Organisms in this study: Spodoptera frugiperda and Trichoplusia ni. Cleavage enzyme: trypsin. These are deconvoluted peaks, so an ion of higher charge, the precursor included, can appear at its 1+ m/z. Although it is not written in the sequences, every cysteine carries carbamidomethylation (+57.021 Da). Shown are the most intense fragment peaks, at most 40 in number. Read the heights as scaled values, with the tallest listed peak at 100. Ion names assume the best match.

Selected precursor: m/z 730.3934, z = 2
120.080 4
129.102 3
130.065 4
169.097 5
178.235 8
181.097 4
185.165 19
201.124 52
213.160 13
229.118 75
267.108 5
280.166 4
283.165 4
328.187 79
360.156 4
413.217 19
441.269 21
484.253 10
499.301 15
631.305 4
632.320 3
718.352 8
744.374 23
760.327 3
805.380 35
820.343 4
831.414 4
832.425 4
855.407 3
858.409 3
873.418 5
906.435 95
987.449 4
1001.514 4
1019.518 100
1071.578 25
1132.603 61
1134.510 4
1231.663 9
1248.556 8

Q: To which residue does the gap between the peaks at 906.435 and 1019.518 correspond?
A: That is a gap of 113.083, so it matches leucine or isoleucine (L/I) (residue mass 113.084).

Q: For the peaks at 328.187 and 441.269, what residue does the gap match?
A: The two peaks differ by 113.082; this matches leucine or isoleucine (L/I), residue mass 113.084.

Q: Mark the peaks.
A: 413.217 y3 | 484.253 y4 | 718.352 y6 | 805.380 y7 | 906.435 y8 | 1019.518 y9 | 1132.603 y10 | 1231.663 y11 | 229.118 b2 | 328.187 b3 | 441.269 b4 | 129.102 y1-H2O | 1001.514 y9-H2O | 201.124 a2 | 185.165 IV-CO internal | 213.160 IV internal | 267.108 HE internal | 120.080 imm(F)

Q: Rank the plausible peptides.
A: DIVILTSSFAHEK
Confidence: confident
Not ruled out: none

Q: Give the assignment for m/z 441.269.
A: That peak, m/z 441.269, is b4: the first 4 residues (DIVI), charge 1+.

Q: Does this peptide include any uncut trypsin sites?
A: No missed cleavages.

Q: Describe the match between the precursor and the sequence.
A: m/z (calc) = 730.3932; error = +0.3 ppm.

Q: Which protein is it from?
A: Proteasome assembly chaperone 2 (LOC113499418, A0A7E5W500, Trichoplusia ni), residues 117 to 129.